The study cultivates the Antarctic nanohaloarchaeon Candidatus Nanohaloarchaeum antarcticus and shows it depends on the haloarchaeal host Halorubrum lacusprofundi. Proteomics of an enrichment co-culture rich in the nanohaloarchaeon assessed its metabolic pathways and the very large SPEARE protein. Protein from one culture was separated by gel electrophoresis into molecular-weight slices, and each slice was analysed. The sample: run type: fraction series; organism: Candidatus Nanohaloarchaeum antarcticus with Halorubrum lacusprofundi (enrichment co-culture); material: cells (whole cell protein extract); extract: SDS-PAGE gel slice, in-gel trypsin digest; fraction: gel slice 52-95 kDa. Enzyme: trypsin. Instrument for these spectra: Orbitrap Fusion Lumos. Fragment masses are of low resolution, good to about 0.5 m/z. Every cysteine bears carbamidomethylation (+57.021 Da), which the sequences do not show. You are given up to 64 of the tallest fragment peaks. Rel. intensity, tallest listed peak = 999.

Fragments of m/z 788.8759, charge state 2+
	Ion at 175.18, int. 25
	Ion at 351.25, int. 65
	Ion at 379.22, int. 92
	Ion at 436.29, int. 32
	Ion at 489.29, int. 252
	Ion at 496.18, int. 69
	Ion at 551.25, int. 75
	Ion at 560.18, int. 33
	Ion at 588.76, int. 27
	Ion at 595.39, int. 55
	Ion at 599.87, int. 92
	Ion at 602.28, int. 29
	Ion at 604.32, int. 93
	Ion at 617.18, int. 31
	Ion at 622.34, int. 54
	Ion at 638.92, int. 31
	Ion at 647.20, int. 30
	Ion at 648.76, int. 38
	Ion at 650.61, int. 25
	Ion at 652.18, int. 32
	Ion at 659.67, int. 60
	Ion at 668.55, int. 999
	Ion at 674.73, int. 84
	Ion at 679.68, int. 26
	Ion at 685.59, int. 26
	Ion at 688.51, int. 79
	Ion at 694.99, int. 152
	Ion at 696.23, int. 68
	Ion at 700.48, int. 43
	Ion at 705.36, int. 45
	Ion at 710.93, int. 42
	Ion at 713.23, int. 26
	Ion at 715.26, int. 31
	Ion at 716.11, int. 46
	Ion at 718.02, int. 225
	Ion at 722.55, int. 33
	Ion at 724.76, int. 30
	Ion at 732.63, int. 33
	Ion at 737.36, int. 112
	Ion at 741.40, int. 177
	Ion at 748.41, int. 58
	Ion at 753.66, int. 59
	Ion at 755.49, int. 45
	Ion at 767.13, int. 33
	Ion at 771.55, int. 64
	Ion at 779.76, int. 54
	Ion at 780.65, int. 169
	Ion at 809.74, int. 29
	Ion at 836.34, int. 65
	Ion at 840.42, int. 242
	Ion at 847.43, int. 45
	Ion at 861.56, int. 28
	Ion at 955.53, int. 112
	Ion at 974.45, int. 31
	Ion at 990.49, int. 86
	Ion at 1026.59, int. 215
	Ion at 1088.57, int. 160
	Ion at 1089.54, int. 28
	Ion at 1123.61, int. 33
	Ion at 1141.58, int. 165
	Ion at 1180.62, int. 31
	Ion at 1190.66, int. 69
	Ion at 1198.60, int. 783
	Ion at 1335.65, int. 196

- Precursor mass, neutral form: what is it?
  Neutral mass: 1575.737 Da; formula: (m/z − 1.00728) × 2.

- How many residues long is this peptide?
  Residues: 16.

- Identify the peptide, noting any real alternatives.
  AAVHGDADVHDGGVTR
Certainty: secure

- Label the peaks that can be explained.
  y13²⁺: 668.55
y12: 1198.60
y5: 489.29
y8: 840.42
y14²⁺: 718.02
y10: 1026.59
y13: 1335.65
y7: 741.40
y11: 1141.58
b11: 1088.57
b8: 737.36
y9: 955.53
y6 or b7-H2O: 604.32
b4: 379.22
y12²⁺: 599.87
b6: 551.25
a4: 351.25
b9: 836.34
b7: 622.34
y11-H2O: 1123.61
b5: 436.29
y12-H2O: 1180.62
b11 13C: 1089.54
y1: 175.18

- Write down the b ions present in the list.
  b4, b5, b6, b7, b8, b9 and b11.

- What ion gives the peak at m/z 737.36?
  The signal at m/z 737.36 is annotated b8: the first 8 residues (AAVHGDAD), charge 1+.